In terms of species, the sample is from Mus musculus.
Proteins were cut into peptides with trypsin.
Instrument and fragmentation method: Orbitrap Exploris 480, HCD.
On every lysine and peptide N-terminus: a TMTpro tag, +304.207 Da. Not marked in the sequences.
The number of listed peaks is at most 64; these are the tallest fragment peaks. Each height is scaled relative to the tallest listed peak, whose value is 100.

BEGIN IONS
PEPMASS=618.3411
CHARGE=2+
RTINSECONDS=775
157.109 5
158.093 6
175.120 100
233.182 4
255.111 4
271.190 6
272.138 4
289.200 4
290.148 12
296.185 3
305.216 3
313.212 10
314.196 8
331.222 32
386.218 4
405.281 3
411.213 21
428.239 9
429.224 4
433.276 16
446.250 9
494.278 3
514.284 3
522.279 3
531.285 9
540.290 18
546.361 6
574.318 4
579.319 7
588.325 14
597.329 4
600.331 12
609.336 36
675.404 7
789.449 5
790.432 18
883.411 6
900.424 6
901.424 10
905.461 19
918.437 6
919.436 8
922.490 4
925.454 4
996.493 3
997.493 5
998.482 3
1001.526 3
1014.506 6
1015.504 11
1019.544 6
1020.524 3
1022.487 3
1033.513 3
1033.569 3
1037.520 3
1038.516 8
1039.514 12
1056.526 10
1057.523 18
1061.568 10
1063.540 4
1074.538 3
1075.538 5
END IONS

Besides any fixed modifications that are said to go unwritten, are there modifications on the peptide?
The answer is no.

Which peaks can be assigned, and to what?
175.120 (y1), 331.222 (y2), 446.250 (y3), 433.276 (b1), 546.361 (b2), 675.404 (b3), 790.432 (b4), 905.461 (b5), 1061.568 (b6), 531.285 (b6++), 157.109 (y1-H2O), 158.093 (y1-NH3), 313.212 (y2-H2O), 314.196 (y2-NH3), 428.239 (y3-H2O), 429.224 (y3-NH3), 272.138 (y4-H2O++), 522.279 (b6-H2O++), 405.281 (a1), 1033.569 (a6), 609.336 (precursor-H2O++), 305.216 (tag ion)

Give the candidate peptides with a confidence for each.
QLEDDRR (0.99)

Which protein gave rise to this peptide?
Paralemmin-1 (Palm, Q9Z0P4), residues 34 to 40.

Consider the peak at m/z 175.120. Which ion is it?
The peak at m/z 175.120 comes from y1, that is, the last residue (R), charge 1+.

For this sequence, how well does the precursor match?
Expected m/z 618.3368; deviation +6.9 ppm.

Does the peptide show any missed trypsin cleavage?
Yes, 1; the enzyme did not cut after R6.